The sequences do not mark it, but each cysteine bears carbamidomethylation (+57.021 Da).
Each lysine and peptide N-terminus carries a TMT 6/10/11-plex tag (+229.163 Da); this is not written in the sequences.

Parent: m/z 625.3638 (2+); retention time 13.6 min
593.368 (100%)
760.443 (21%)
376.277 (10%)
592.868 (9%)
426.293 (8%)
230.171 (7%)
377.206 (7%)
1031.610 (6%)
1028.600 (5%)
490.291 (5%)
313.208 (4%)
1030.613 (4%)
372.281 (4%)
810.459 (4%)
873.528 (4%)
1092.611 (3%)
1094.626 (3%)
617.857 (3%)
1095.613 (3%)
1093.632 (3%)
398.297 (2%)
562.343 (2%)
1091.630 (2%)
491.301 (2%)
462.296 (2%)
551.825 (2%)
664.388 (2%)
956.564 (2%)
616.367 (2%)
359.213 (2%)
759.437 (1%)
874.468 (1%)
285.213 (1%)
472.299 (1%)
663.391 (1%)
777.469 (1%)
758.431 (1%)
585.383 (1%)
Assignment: M[+15.9949]IPTADK
Certainty: near certain, 99%
Modified residues: oxidation on M1
Calculated mass: 1248.7154 Da
Mass error: -1.8 ppm
Matched intensity: 73%
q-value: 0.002
Residues the ladder does not order: none
Marked peaks: 230.171: tag ion; 376.277: y1; 377.206: b1; 426.293: b2-CH4SO; 462.296: a2; 490.291: b2; 491.301: y2; 562.343: y3; 593.368: p-CH4SO++; 616.367: p-H2O++; 663.391: y4; 759.437: b5; 760.443: y5; 810.459: b6-CH4SO; 873.528: y6

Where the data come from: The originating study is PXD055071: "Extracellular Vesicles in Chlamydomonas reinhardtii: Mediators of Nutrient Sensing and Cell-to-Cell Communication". Sample from Chlamydomonas reinhardtii. Cells grown in TAP or nitrogen-free TAP under continuous light at 25 °C; extracellular vesicles isolated from culture medium and proteins analysed by LC-MS/MS on an Orbitrap Fusion. Recorded for this sample: material: extracellular vesicles from culture medium. Digestion was done with trypsin. Recorded with HCD fragmentation (instrument: Orbitrap Fusion).